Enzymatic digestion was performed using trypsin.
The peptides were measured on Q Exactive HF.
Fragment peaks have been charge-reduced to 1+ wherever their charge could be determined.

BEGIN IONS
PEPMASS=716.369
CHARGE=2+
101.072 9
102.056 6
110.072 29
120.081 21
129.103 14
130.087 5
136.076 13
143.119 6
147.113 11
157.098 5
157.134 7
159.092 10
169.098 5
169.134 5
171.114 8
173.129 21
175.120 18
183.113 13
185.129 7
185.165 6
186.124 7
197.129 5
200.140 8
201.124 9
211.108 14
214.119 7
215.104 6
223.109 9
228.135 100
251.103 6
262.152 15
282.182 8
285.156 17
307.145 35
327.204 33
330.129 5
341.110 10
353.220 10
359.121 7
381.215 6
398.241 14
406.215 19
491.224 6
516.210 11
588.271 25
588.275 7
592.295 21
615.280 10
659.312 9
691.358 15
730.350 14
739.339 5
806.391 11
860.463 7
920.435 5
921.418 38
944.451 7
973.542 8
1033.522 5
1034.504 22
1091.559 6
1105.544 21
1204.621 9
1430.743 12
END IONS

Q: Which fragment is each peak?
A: 147.113 [y1+]; 307.145 [y2+]; 406.215 [y3+]; 592.295 [y4+]; 691.358 [y5+]; 806.391 [y6+]; 921.418 [y7+]; 1034.504 [y8+]; 1105.544 [y9+]; 228.135 [b2+]; 327.204 [b3+]; 398.241 [b4+]; 129.103 [y1-H2O+]; 130.087 [y1-NH3+]; 211.108 [b2-NH3+]; 381.215 [b4-NH3+]; 200.140 [a2+]; 143.119 [int(VA-CO)]; 157.134 [int(AI-CO)]; 171.114 [int(VA)]; 185.129 [int(AI)]; 186.124 [int(NV-CO)]; 214.119 [int(NV)]; 215.104 [int(DV)]; 285.156 [int(NVA)]; 330.129 [int(N[+0.9840]DV)]; 516.210 [int(N[+0.9840]DVW)]; 159.092 [W immonium]

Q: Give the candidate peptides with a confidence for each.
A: LNVAIN[+0.9840]DVWVC[+57.0215]K
Posterior probability: 0.98

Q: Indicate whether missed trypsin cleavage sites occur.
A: The peptide contains none.

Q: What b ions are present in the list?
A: b2, b3 and b4.

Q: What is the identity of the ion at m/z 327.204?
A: m/z 327.204: b3+, the first 3 residues (LNV), charge 1+.

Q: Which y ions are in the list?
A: y1, y2, y3, y4, y5, y6, y7, y8 and y9.